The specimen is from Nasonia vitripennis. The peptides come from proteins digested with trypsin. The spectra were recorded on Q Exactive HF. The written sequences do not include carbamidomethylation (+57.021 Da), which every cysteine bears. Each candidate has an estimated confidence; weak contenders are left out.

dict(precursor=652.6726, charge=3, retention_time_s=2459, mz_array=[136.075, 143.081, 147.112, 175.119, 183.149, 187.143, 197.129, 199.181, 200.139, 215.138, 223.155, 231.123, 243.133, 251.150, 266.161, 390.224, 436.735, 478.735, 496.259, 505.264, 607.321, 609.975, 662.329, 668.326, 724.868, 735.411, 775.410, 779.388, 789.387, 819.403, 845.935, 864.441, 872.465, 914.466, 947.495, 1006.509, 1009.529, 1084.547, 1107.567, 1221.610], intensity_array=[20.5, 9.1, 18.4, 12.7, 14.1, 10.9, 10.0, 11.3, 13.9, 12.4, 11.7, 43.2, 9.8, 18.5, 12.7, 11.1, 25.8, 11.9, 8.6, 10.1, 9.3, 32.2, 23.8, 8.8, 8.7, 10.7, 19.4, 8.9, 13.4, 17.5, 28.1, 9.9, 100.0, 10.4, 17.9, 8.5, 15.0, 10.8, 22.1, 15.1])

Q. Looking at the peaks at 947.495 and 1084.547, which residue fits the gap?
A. A difference of 137.052 is observed; it matches histidine (H), residue mass 137.059.

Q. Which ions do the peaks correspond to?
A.
mz,ion
175.119,y1+
662.329,y5+
775.410,y6+
872.465,y7+
436.735,y7++
1009.529,y8+
505.264,y8++
1221.610,y10+
668.326,y11++
724.868,y12++
789.387,y13++
845.935,y14++
914.466,y15++
609.975,y15+++
266.161,b2+
735.411,b6+
947.495,b8+
1084.547,b9+
496.259,y8-H2O++
215.138,int(LE-CO)
223.155,int(HL-CO)
243.133,int(LE)
251.150,int(HL)

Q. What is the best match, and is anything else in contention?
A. KHLEINPDHPIMENLR - very strong